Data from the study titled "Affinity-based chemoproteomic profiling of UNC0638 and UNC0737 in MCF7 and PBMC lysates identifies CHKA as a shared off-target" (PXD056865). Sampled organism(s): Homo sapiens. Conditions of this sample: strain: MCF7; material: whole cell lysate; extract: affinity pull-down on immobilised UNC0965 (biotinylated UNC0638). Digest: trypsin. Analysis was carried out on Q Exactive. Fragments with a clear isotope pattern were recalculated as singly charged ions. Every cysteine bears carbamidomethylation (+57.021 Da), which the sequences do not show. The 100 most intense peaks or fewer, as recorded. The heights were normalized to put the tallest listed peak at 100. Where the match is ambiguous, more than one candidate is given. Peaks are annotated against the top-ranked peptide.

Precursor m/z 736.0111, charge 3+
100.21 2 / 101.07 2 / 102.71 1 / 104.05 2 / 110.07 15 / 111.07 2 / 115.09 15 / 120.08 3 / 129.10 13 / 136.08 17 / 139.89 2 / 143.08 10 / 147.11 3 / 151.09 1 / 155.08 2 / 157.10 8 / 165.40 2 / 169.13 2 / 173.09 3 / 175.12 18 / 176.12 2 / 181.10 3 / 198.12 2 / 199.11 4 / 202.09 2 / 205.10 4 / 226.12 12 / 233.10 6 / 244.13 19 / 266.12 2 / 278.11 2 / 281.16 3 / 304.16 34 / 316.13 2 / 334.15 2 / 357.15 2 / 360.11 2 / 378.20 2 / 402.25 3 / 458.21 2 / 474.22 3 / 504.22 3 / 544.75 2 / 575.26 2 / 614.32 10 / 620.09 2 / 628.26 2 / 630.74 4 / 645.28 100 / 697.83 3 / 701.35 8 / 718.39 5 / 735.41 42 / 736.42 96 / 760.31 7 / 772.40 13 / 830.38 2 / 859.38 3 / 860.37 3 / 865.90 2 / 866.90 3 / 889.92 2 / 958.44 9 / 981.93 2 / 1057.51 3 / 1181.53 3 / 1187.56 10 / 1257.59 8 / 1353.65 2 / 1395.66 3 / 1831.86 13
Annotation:
| m/z | ion |
|---|---|
| 645.28 | y(5) |
| 304.16 | y(2) |
| 244.13 | b(3) |
| 175.12 | y(1) |
| 110.07 | immonium H |
| 115.09 | a(2) |
| 1831.86 | y(17) |
| 226.12 | b(3)-H2O |
| 143.08 | b(2) |
| 958.44 | y(8) |
| 1257.59 | y(11) |
| 760.31 | y(6) |
| 233.10 | TM internal |
| 205.10 | TM-CO internal |
| 859.38 | y(7) |
| 173.09 | AT internal |
| 697.83 | y(12) 2+ |
| 1057.51 | y(9) |
| 575.26 | b(12) 2+ |
| 865.90 | y(16) 2+ |
| 628.26 | y(5)-NH3 |
| 830.38 | y(15) 2+ |
| 155.08 | AT-H2O internal |
| 266.12 | AGH internal |
| 176.12 | y(1) iso1 |
| 458.21 | b(5)-H2O |
| 104.05 | immonium M |
| 111.07 | immonium H iso1 |
Best hit: AATMTAAGHHAEVVVDPEDER
Estimated probability: 99%
Alternatives: none found
PTMs: none
Elemental formula: C91H144N28O34S
Mass error: -0.3 ppm
Protein's organism: Homo sapiens
Neutral mass: 2205.011 Da
Residues whose order the peaks leave open: A7-H9, A11-E12, P17-D19